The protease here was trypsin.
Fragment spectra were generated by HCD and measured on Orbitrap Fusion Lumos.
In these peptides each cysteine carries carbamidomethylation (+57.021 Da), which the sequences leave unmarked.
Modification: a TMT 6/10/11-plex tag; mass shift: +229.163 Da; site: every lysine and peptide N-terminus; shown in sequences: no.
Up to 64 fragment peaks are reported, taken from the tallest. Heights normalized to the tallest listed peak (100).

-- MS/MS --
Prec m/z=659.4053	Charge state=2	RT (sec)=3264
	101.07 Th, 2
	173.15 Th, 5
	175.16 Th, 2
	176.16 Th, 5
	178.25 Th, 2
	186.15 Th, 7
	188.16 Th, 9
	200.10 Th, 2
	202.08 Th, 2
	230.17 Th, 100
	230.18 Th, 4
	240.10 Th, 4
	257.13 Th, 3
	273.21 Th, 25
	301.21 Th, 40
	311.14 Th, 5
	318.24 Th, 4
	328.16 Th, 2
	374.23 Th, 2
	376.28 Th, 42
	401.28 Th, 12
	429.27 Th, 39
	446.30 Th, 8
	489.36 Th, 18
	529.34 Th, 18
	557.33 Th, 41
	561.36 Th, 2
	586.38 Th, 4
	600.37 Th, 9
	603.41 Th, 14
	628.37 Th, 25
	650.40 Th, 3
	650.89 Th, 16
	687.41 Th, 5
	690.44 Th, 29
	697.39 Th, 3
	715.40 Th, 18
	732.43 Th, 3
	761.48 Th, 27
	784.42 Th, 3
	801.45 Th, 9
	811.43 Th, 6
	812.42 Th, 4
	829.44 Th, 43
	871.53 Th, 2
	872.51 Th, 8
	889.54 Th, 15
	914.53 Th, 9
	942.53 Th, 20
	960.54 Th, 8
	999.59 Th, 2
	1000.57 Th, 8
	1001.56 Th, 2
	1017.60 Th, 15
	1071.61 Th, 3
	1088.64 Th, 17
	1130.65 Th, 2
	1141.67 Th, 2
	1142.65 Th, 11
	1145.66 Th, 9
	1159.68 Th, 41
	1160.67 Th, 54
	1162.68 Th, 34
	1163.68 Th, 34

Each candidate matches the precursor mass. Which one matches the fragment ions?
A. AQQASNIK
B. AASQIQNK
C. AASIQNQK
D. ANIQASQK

Candidate A.

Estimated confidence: secure, 99%
Interpreted peaks:
immonium Q	101.07
int. QA	200.10
int. SN	202.08
intact tag	230.17
int. QQ	257.13
a1	273.21
b1	301.21
int. QQA	328.16
y1	376.28
a2	401.28
b2	429.27
y2	489.36
a3	529.34
b3	557.33
y3-NH3	586.38
a4	600.37
y3	603.41
b4	628.37
precursor-H2O++	650.40
precursor-NH3++	650.89
a5	687.41
y4	690.44
b5-H2O	697.39
b5	715.40
y5	761.48
a6	801.45
b6-H2O	811.43
b6-NH3	812.42
b6	829.44
y6-H2O	871.53
y6-NH3	872.51
y6	889.54
a7	914.53
b7	942.53
y7-H2O	999.59
y7-NH3	1000.57
y7	1017.60